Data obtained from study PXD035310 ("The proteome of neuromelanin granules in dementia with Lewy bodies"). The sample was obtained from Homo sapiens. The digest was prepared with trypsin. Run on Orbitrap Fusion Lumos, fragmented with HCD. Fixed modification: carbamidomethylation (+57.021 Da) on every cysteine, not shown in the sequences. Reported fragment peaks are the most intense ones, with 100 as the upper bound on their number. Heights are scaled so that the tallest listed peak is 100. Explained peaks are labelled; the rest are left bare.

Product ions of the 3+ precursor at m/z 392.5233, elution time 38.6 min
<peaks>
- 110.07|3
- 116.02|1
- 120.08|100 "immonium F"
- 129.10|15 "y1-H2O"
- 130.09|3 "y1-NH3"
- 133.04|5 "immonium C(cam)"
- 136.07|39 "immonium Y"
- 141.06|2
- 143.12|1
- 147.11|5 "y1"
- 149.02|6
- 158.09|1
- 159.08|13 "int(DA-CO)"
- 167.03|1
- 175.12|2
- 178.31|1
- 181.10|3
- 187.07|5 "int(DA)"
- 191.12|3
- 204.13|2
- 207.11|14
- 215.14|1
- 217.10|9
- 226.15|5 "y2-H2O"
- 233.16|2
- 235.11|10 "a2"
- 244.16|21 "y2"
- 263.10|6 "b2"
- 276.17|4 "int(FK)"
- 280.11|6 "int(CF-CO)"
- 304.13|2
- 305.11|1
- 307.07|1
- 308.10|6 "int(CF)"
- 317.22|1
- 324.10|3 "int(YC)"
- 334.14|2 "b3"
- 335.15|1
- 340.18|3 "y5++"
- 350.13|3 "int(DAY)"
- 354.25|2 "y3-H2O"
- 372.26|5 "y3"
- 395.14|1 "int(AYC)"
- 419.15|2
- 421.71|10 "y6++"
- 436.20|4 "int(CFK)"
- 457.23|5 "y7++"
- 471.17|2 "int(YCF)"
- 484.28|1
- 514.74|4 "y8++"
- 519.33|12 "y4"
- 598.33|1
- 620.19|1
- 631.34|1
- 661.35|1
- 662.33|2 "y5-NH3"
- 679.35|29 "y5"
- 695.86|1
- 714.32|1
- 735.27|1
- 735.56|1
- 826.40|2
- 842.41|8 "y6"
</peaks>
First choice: FDAYCFKPK
Est. probability: 99%
Modifications: only the fixed ones
Intensity explained: 82%
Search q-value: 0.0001
Protein match: Versican core protein (VCAN, P13611)
Location: 341-349
Observed mass: 1174.548 Da